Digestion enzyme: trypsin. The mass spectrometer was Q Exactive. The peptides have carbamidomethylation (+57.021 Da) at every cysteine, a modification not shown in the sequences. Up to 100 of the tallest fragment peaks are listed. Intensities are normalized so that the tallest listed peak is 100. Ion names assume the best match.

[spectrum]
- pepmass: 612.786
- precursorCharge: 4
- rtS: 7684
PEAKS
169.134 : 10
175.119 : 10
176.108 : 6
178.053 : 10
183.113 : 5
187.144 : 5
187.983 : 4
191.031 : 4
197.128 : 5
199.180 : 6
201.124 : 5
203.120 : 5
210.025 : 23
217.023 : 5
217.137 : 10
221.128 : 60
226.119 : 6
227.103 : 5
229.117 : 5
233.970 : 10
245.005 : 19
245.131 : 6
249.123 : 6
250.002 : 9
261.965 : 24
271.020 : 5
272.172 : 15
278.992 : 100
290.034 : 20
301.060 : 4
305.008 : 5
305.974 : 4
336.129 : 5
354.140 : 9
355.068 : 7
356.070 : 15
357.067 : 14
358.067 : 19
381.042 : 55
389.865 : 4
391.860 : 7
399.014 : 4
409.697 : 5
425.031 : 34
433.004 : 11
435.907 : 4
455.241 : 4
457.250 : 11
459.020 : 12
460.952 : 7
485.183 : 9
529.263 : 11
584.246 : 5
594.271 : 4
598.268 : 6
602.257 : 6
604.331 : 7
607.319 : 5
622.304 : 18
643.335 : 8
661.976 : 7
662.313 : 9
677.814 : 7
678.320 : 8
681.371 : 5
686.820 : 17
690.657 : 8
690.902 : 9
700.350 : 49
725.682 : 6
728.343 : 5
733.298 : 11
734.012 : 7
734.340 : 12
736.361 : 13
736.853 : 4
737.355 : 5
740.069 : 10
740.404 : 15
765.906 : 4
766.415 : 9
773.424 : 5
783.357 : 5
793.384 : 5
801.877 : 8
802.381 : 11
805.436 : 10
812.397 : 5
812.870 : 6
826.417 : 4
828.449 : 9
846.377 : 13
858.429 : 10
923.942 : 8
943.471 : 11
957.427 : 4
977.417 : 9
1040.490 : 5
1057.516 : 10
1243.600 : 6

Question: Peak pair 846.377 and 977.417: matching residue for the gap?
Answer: They sit 131.040 apart, and that matches methionine (M) (residue mass 131.040).

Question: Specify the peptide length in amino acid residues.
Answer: A total of 20 residues.

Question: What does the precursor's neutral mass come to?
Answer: The calculation (m/z − 1.00728) × 4 returns 2447.115 Da.

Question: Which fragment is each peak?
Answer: 175.119: y1, 221.128: a2, 249.123: b2, 272.172: y2, 336.129: internal TDH-H2O, 354.140: internal TDH, 457.250: y4, 485.183: internal TDHM, 529.263: y9²⁺, 584.246: b5-H2O, 594.271: b10-H2O²⁺, 602.257: b5, 622.304: y10²⁺, 643.335: y5, 661.976: y16³⁺, 662.313: y16³⁺+i, 677.814: y11-H2O²⁺, 678.320: y11-NH3²⁺, 686.820: y11²⁺, 700.350: y6, 733.298: b6, 734.012: y18³⁺, 734.340: y18³⁺+i, 736.361: y12²⁺, 801.877: y13²⁺, 802.381: y13²⁺+i, 828.449: y7, 846.377: b7, 858.429: y14²⁺, 923.942: y15²⁺, 943.471: y8, 977.417: b8, 1040.490: y9-NH3, 1057.516: y9, 1243.600: y10

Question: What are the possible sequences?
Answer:
1. TFTDHMLMVEWNDKGWGQPR, probability 99%